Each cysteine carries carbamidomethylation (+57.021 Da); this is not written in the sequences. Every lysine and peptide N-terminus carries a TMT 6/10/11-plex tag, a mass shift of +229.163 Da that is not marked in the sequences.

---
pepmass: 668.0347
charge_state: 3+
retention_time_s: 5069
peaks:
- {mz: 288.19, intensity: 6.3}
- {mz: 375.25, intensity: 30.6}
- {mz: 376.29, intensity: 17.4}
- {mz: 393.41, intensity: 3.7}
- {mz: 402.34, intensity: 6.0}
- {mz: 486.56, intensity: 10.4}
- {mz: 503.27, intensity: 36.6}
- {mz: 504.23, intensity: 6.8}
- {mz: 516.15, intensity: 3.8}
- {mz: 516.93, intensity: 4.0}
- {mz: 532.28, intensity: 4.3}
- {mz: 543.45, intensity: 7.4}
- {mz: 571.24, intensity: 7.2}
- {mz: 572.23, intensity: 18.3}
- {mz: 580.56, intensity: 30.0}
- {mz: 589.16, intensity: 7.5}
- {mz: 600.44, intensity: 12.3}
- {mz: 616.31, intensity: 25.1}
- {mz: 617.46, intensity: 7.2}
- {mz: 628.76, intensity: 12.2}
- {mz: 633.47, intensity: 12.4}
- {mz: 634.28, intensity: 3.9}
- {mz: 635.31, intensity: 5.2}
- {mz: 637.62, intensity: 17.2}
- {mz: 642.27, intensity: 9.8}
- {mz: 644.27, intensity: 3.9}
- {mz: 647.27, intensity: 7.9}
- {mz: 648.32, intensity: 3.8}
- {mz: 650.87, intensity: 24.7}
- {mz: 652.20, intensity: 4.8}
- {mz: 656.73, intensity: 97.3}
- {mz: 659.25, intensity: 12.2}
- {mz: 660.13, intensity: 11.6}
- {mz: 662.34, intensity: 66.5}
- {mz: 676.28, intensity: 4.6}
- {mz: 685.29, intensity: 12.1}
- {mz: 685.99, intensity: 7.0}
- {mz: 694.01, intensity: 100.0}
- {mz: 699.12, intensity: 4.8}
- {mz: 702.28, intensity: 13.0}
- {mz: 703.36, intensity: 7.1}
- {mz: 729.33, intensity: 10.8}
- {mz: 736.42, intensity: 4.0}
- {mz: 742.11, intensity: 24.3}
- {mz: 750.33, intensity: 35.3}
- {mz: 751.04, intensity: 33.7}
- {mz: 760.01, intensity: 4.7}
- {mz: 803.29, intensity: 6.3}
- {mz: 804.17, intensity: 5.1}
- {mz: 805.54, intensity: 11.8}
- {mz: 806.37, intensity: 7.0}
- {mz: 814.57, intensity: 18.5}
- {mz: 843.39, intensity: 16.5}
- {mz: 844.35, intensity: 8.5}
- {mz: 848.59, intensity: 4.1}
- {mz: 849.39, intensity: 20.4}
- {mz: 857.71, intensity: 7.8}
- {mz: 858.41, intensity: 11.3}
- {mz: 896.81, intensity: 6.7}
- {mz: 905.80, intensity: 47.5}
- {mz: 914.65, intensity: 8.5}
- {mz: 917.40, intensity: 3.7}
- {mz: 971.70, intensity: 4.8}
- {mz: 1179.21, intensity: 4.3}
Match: SNASLTNNQNLIQSLR (firm, 99%)
Molecular formula: C80[13C]4H145N26[15N]O29
Mass error: +0.8 ppm
Bonds covered: 13 of 15
Protein match: Nucleoprotein TPR (Tpr, F6ZDS4)
Order not fixed by the main ion series: S1-A3
Peaks accounted for: b11 2+ at 694.01, prec-H2O 3+ at 662.34, b15-H2O 2+ at 905.80, y4 at 503.27, b12 2+ at 750.33, y13 2+ at 751.04, y3 at 375.25, b9 2+ at 580.56, y5 at 616.31, y11 2+ at 650.87, b13 2+ at 814.57, b4-NH3 at 572.23, b10 2+ at 637.62, y7 or y15 2+ at 843.39, b5 at 702.28, y10 2+ at 600.44, b5-NH3 or b11-H2O 2+ at 685.29, b13-H2O 2+ at 805.54, b14 2+ at 858.41, y6 at 729.33, y8 2+ at 486.56, b15 2+ at 914.65, b4 at 589.16, y9 2+ at 543.45, y5 iso1 at 617.46, b5 iso1 at 703.36, y4 iso1 at 504.23, b6 at 803.29, y2 at 288.19, y8 at 971.70, b8 2+ at 516.15, b7 at 917.40

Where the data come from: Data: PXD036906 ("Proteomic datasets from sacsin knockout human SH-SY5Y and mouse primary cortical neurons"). The analysed material came from Mus musculus. Protein digestion was performed with trypsin. Fragmentation | CID. The fragment scans are low resolution (about ±0.5 m/z).